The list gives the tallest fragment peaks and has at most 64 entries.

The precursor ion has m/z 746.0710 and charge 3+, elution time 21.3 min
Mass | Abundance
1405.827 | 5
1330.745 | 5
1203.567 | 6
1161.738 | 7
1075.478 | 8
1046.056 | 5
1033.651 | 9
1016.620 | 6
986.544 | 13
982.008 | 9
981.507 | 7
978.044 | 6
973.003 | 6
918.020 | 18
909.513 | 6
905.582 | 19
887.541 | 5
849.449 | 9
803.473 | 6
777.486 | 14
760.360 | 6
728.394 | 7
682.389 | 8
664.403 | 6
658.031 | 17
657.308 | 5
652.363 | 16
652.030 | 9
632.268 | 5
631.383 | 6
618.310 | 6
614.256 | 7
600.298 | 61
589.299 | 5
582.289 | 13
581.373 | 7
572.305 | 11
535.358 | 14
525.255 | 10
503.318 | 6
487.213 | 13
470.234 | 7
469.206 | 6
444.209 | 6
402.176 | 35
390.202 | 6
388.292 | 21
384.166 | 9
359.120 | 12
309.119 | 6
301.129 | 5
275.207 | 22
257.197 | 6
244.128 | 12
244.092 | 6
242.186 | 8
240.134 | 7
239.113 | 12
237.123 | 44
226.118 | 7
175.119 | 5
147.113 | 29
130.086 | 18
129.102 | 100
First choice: TYHTEKAEDKQKLEFLKK (99%)
Share of listed intensity explained: 68%; Cleavages seen: 14 of 17; Protein match: Transmembrane 9 superfamily member 2 (TM9SF2, Q99805); Residues: 127-144; Organism: Homo sapiens; Precursor neutral mass: 2235.191 Da; Residues the ladder does not order: T1-Y2, T4-E5, E8-D9
Ions assigned: 129.102: y1-H2O, 130.086: y1-NH3, 147.113: y1, 237.123: a2, 239.113: int. HT, 242.186: int. KL, 244.128: int. DK, 257.197: y2-H2O, 275.207: y2, 301.129: int. YH, 384.166: b3-H2O, 388.292: y3, 390.202: int. LEF, 402.176: b3, 444.209: int. KAED, 535.358: y4, 581.373: y9++, 614.256: b5-H2O, 632.268: b5, 657.308: b11-H2O++, 658.031: y16+++, 664.403: y5, 760.360: b6, 777.486: y6, 905.582: y7, 909.513: y15-NH3++, 918.020: y15++, 973.003: b16-NH3++, 978.044: y16-NH3++, 981.507: b16++, 982.008: b16++ isotope, 986.544: y16++, 1016.620: y8-NH3, 1033.651: y8, 1075.478: b9, 1161.738: y9, 1203.567: b10, 1405.827: y11

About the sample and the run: In terms of species, the sample is from Homo sapiens. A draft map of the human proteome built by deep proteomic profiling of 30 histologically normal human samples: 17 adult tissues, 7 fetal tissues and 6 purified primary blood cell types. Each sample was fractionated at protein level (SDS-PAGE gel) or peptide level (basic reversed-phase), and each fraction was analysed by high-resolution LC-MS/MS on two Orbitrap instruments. Proteolysis: trypsin. Fragmentation type: HCD.